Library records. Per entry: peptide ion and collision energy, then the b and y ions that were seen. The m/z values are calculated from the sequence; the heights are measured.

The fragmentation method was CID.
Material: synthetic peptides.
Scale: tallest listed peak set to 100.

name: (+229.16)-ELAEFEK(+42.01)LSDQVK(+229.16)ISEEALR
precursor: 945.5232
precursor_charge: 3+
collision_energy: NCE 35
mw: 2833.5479
mz: [359.213, 472.297, 488.283, 543.334, 559.800, 587.853, 616.342, 617.325, 637.388, 672.377, 701.417, 704.357, 758.930, 802.446, 817.441, 819.445, 858.988, 948.488, 1009.564, 1066.106, 1082.097, 1109.622, 1118.593, 1146.618, 1174.144, 1174.699, 1182.136, 1231.677, 1238.665, 1274.183, 1318.709, 1330.725, 1401.826, 1433.736, 1516.853, 1561.795, 1603.885, 1660.863, 1716.969]
i: [13, 10, 11, 17, 2, 14, 3, 4, 10, 27, 100, 16, 8, 15, 11, 13, 4, 5, 38, 15, 9, 5, 20, 8, 8, 20, 24, 14, 31, 31, 5, 26, 9, 29, 2, 3, 5, 8, 2]
assignment: ["b1", "b2", "y4", "b3", "b7++", "y8++", "b8++", "y5", "y9++", "b4", "y10++", "y6", "y11++", "y12++", "y7", "b5", "y13++", "b6", "b13++", "b14++", "y16++", "b15++", "b7", "y17++", "b16++", "y8", "y18++", "b8", "b17++", "b18++", "b9", "b19++", "y10", "b10", "y11", "b11", "y12", "b12", "y13"]

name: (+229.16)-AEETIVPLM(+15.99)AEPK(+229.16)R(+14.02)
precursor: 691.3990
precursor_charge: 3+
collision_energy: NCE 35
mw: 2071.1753
mz: [273.700, 301.207, 322.226, 386.748, 422.266, 430.250, 495.784, 559.292, 600.852, 643.445, 650.386, 660.340, 706.928, 757.452, 772.488, 773.424, 821.974, 843.525, 872.493, 886.495, 942.531, 990.560, 1082.630, 1103.644, 1200.697, 1300.702, 1429.745]
i: [5, 10, 33, 7, 11, 19, 4, 24, 39, 19, 24, 23, 2, 27, 4, 50, 19, 10, 100, 19, 7, 2, 6, 1, 14, 2, 6]
assignment: ["y2++", "b1", "y3++", "y4++", "y5++", "b2", "y6++", "b3", "y8++", "y3", "y9++", "b4", "y10++", "y11++", "y4", "b5", "y12++", "y5", "b6", "y13++", "b13++", "y6", "b8", "y7", "y8", "b10", "b11"]

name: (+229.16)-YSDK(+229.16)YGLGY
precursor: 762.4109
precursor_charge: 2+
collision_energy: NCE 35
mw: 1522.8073
mz: [393.234, 476.779, 480.266, 558.310, 566.298, 586.821, 595.292, 643.363, 671.874, 929.529, 952.550, 1044.556, 1115.614, 1131.588, 1172.635]
i: [11, 11, 6, 23, 1, 56, 100, 55, 50, 89, 3, 7, 2, 23, 2]
assignment: ["b1", "b4++", "b2", "b5++", "y8++", "b6++", "b3", "b7++", "b8++", "y6", "b4", "y7", "b5", "y8", "b6"]

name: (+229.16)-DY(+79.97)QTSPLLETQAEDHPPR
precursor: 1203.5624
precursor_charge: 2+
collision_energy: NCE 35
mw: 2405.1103
mz: [345.197, 369.224, 506.283, 525.752, 588.227, 621.310, 646.815, 703.357, 716.285, 750.353, 751.884, 795.400, 817.333, 821.390, 845.923, 904.365, 909.953, 949.449, 1001.418, 1019.454, 1031.468, 1050.496, 1067.980, 1114.502, 1116.507, 1179.539, 1227.586, 1292.623, 1356.629, 1405.707, 1457.676, 1502.760, 1585.735, 1589.792, 1656.772, 1690.839, 1785.815, 1818.898, 1900.841]
i: [3, 14, 100, 3, 3, 7, 2, 1, 14, 3, 2, 2, 8, 10, 3, 8, 2, 8, 5, 2, 16, 25, 5, 24, 10, 21, 13, 10, 20, 3, 2, 27, 4, 10, 3, 5, 10, 1, 50]
assignment: ["b1", "y3", "y4", "y9++", "b2", "y5", "y11++", "y12++", "b3", "y6", "y13++", "y14++", "b4", "y7", "y15++", "b5", "y16++", "y8", "b6", "b15++", "y17++", "y9", "b16++", "b7", "b17++", "y10", "b8", "y11", "b9", "y12", "b10", "y13", "b11", "y14", "b12", "y15", "b13", "y16", "b14"]

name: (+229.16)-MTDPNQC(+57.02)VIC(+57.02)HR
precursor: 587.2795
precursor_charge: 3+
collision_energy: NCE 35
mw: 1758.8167
mz: [175.119, 293.150, 312.178, 342.684, 361.211, 422.699, 462.258, 472.209, 486.729, 543.750, 577.285, 592.277, 674.338, 684.361, 788.381, 793.360, 844.392, 916.440, 972.450, 1076.470, 1175.539]
i: [3, 2, 7, 2, 2, 3, 2, 34, 5, 7, 100, 19, 6, 31, 14, 5, 28, 7, 7, 2, 2]
assignment: ["y1", "y4++", "y2", "y5++", "b1", "y6++", "b2", "y3", "y7++", "y8++", "b3", "y9++", "b4", "y5", "b5", "b11++", "y6", "b6", "y7", "b7", "b8"]

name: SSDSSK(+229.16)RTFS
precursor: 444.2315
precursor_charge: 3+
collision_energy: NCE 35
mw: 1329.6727
mz: [175.071, 253.118, 290.098, 354.166, 377.130, 411.214, 434.266, 464.162, 477.782, 489.264, 510.267, 521.298, 539.788, 578.812, 613.322, 622.328]
i: [12, 2, 5, 2, 4, 3, 6, 1, 19, 6, 4, 56, 5, 100, 40, 19]
assignment: ["b2", "y2", "b3", "y3", "b4", "b6++", "y5++", "b5", "y6++", "b7++", "y4", "y7++", "b8++", "y8++", "b9++", "y9++"]

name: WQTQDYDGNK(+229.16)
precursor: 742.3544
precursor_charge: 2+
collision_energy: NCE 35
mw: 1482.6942
mz: [315.145, 376.276, 416.193, 490.319, 534.762, 544.251, 547.340, 585.285, 649.315, 659.278, 662.367, 822.342, 825.430, 937.369, 940.457, 994.390, 1068.516, 1108.433, 1169.564]
i: [34, 32, 7, 9, 3, 7, 62, 30, 9, 23, 65, 9, 45, 19, 49, 1, 23, 5, 100]
assignment: ["b2", "y1", "b3", "y2", "y7++", "b4", "y3", "y8++", "y9++", "b5", "y4", "b6", "y5", "b7", "y6", "b8", "y7", "b9", "y8"]

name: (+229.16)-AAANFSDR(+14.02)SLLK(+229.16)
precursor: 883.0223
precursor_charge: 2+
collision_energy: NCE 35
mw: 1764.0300
mz: [301.207, 372.244, 376.276, 443.282, 489.360, 531.329, 538.788, 557.324, 582.304, 602.444, 604.864, 638.846, 661.885, 689.476, 695.388, 697.404, 704.393, 732.922, 791.425, 859.593, 906.452, 974.620, 1061.652, 1076.569, 1163.601, 1208.720, 1276.685, 1322.763, 1389.769, 1393.800, 1464.837]
i: [9, 10, 20, 9, 9, 2, 2, 12, 3, 7, 3, 9, 4, 14, 13, 4, 18, 6, 6, 100, 76, 3, 7, 4, 3, 4, 5, 4, 12, 5, 7]
assignment: ["b1", "b2", "y1", "b3", "y2", "y7++", "b8++", "b4", "b9++", "y3", "y8++", "b10++", "y9++", "y4", "b11++", "y10++", "b5", "y11++", "b6", "y5", "b7", "y6", "y7", "b8", "b9", "y8", "b10", "y9", "b11", "y10", "y11"]